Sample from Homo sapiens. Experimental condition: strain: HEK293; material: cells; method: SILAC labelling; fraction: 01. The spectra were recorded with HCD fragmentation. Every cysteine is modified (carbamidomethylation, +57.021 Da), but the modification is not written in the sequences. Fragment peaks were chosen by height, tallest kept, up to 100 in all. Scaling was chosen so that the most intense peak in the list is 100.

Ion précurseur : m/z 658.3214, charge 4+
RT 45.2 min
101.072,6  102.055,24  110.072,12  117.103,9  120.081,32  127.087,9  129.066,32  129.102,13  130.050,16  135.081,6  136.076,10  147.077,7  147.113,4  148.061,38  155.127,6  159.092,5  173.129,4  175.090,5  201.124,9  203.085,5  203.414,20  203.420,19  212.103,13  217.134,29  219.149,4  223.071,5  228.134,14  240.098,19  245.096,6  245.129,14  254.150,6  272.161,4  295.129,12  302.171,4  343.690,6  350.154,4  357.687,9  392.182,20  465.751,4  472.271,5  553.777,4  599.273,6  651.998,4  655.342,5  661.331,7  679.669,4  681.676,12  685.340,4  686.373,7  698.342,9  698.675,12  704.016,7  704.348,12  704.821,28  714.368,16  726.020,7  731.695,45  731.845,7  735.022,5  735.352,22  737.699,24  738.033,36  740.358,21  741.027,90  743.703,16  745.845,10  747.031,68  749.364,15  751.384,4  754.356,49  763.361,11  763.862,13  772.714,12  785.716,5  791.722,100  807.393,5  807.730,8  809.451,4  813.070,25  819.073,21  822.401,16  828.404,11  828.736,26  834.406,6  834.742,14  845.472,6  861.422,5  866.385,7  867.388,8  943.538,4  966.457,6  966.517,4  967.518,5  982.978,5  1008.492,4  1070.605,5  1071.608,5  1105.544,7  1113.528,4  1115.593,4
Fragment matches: {"148.061": "y1 +E", "295.129": "y2 +F", "392.182": "y3 +P", "861.422": "y7", "1008.492": "y8 +F", "1105.544": "y9 +P", "681.676": "y18^3", "743.703": "y19^3 +W", "772.714": "y20^3 +S", "791.722": "y21^3 +G", "834.406": "y22^3 +Q", "763.361": "b14^2", "685.340": "b18^3", "704.348": "b19^3 +G", "747.031": "b20^3 +Q", "828.404": "b22^3 +PF", "130.050": "y1-H2O", "240.098": "b2-H2O", "599.273": "b10-H2O^2", "704.821": "b13-H2O^2", "754.356": "b14-H2O^2", "102.055": "a1", "212.103": "internal GPG", "254.150": "internal PGV", "714.368": "internal PFQRGQ", "101.072": "imm. Q", "120.081": "imm. F", "159.092": "imm. W", "763.862": "b14^2 M+1", "828.736": "b22^3 M+1", "834.742": "y22^3 M+1"}
Leading candidate: EQGSWGREERGPGVPFQRGQPFE, 99%
Mass error: +5.4 ppm
Share of listed intensity explained: 44%
Cleavages seen: 13 of 22
Protein: Galectin-7 (LGALS7, P47929)
Species: Homo sapiens
Measured neutral mass: 2629.256 Da
Order not shown by the fragments: G6-V14, Q17-R18